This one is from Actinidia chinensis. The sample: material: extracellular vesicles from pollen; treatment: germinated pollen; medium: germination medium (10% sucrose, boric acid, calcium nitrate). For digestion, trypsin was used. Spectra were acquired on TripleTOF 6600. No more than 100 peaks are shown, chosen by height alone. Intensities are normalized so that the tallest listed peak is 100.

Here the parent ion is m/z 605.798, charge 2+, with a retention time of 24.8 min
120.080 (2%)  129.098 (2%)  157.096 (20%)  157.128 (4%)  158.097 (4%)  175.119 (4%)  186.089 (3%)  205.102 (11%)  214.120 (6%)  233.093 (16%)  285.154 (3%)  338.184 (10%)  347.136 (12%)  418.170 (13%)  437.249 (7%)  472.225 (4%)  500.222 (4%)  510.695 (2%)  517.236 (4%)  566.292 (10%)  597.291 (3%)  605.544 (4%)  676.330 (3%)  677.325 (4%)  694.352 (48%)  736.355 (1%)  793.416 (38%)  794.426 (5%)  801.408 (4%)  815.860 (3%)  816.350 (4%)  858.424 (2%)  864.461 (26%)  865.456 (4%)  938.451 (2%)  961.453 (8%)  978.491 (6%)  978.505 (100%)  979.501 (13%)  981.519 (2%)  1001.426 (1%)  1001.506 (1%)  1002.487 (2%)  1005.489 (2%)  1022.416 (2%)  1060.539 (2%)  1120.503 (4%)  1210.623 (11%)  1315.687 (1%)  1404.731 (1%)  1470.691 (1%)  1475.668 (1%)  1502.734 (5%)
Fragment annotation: 175.119: y(1) +R; 338.184: y(2) +Y; 437.249: y(3) +V; 566.292: y(4) +E; 694.352: y(5) +Q; 793.416: y(6) +V; 864.461: y(7) +A; 978.505: y(8) +N; 233.093: b(2) +TM; 347.136: b(3) +N; 418.170: b(4) +A; 517.236: b(5) +V; 676.330: y(5)-H2O; 677.325: y(5)-NH3; 961.453: y(8)-NH3; 500.222: b(5)-NH3; 205.102: a(2); 597.291: parent-NH3²⁺; 186.089: int. NA; 285.154: int. NAV; 794.426: y(6)+i; 979.501: y(8)+i
Proposed peptides:
- TMNAVQEVYR, near certain
Formula: C51H83N15O17S
Share of listed intensity explained: 76%
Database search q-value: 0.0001
Measured neutral mass: 1209.581 Da